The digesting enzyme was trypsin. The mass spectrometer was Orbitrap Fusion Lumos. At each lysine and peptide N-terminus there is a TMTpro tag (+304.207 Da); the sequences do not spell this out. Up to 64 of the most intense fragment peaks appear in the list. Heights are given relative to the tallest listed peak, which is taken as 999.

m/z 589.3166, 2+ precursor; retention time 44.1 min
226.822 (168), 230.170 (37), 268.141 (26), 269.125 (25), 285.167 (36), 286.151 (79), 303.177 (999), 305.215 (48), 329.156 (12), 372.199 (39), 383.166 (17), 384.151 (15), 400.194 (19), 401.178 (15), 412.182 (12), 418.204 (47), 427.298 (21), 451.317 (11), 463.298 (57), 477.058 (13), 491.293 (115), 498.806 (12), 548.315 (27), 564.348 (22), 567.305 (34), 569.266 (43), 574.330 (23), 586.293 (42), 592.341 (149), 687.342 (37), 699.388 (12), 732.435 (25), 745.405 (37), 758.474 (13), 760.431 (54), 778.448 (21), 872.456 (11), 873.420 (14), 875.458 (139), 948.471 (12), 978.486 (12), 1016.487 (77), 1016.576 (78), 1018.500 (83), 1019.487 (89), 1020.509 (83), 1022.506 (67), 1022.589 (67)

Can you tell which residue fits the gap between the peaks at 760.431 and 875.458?
The observed gap, 115.027, agrees with the residue mass of asparagine (N) with deamidation, 115.027.

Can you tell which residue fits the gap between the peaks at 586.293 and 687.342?
The interval measures 101.049 and matches threonine (T), residue mass 101.048.

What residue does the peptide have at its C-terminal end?
R = arginine.

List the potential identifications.
WTPAN[Deamidated]QR [0.95]

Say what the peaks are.
y2-H2O+ 285.167 | y2-NH3+ 286.151 | y2+ 303.177 | tag ion 305.215 | y3-H2O+ 400.194 | y3-NH3+ 401.178 | internal PAN[Deamidated]Q 412.182 | y3+ 418.204 | a1+ 463.298 | b1+ 491.293 | a2+ 564.348 | y5-NH3+ 569.266 | b2-H2O+ 574.330 | y5+ 586.293 | b2+ 592.341 | y6+ 687.342 | a4+ 732.435 | b4+ 760.431 | b5+ 875.458

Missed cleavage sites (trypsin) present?
None.

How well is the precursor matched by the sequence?
Using the theoretical m/z of 589.3179, one obtains an error of -2.2 ppm.

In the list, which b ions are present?
b1, b2, b4 and b5.

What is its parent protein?
Citrate synthase (citZ, Q6MQB4), residues 373 to 379.